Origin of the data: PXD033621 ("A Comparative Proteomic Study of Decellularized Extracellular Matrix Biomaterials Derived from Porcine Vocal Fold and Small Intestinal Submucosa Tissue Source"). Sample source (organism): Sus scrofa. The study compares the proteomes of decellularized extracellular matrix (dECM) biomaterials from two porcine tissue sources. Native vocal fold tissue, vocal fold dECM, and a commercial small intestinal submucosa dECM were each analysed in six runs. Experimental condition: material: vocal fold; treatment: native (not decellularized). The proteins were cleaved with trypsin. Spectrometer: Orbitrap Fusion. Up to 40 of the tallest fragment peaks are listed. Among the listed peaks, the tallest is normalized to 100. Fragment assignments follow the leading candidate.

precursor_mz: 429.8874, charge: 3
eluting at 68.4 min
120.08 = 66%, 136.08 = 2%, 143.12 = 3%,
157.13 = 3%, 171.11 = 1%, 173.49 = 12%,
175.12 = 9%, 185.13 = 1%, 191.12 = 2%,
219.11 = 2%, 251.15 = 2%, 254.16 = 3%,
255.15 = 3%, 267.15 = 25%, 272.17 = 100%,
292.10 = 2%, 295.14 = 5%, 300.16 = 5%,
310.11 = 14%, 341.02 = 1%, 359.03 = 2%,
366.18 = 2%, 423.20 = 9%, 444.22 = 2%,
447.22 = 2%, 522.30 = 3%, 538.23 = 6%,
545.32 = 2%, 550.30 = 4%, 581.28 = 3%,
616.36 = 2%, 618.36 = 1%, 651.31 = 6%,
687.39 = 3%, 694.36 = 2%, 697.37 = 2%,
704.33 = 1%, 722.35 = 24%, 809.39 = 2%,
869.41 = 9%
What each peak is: 120.08 is Imm-F, 157.13 is AL-CO internal, 175.12 is y1, 185.13 is AL internal, 191.12 is FA-CO internal, 219.11 is FA internal, 251.15 is LH internal, 254.16 is y2-H2O, 255.15 is y2-NH3, 267.15 is a2, 272.17 is y2, 295.14 is b2, 300.16 is ALD internal, 310.11 is HGD internal, 366.18 is b3, 423.20 is DLHG internal, 444.22 is y4, 447.22 is FALD internal, 581.28 is y5, 694.36 is y6, 809.39 is y7
What it could be:
* FFALDLHGDPR (0.99)
Mods: none; Formula: C60H86N16O16; Precursor error: -0.3 ppm; Bonds covered: 8 of 10; Order taken from the database: G8-D9